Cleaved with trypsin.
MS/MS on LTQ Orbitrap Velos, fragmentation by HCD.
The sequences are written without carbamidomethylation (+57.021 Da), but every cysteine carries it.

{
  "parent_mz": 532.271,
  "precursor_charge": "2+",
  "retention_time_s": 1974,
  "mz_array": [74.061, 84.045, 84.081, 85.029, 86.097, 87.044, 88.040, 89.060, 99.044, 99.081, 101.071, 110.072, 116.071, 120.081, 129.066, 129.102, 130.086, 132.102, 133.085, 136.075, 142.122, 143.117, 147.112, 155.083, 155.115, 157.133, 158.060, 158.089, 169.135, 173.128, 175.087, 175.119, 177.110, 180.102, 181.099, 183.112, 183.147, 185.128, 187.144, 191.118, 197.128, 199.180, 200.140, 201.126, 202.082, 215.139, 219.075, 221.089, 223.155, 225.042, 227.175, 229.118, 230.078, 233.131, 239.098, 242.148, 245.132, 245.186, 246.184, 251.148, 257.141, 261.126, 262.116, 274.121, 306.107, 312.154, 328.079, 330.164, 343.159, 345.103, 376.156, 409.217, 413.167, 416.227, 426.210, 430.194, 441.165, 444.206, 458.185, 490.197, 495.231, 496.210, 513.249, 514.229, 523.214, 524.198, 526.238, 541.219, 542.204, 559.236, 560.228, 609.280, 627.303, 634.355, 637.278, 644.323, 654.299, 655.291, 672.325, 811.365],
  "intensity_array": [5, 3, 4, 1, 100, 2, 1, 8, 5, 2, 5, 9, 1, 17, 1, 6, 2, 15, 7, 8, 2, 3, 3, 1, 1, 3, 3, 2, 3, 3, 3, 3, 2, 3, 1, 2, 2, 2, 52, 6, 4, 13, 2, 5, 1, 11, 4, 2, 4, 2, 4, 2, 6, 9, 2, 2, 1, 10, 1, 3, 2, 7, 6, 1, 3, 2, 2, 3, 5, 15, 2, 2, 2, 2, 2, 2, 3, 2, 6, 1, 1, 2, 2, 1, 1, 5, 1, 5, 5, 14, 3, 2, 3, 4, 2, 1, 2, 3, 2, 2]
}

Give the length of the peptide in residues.
It has 9 residues.

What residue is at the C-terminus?
Leucine or isoleucine, symbol L/I.

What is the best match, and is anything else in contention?
TLDNDIM[+15.9949]LI
Est. probability: 0.99

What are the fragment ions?
imm. L/I (86.097) | a2 (187.144) | internal DND (345.103) | y1 (132.102) | b5 (559.236) | b2 (215.139) | y2 (245.186) | internal IM[+15.9949]-CO (233.131) | internal IM[+15.9949] (261.126) | internal LDND (458.185) | internal DN (230.078) | b5-H2O (541.219) | b5-NH3 (542.204) | a1 (74.061) | internal LDN (343.159) | b2-H2O (197.128) | y2-H2O (227.175) | b3 (330.164) | b6-NH3 (655.291) | b4 (444.206) | b6 (672.325) | internal DIM[+15.9949] (376.156) | b3-H2O (312.154) | internal LD (229.118) | internal NDIM[+15.9949] (490.197) | internal DN-CO (202.082) | imm. D (88.040) | a6 (644.323)

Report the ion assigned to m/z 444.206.
m/z 444.206, ion b4, the first 4 residues (TLDN), charge 1+.

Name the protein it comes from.
Anionic trypsin-2 (Prss2, P07146), residues 103 to 111 (shared; other genes: 3).

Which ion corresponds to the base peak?
The signal at m/z 86.097 corresponds to imm. L/I, namely the immonium ion of leucine or isoleucine.

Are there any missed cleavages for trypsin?
Missed cleavages: none.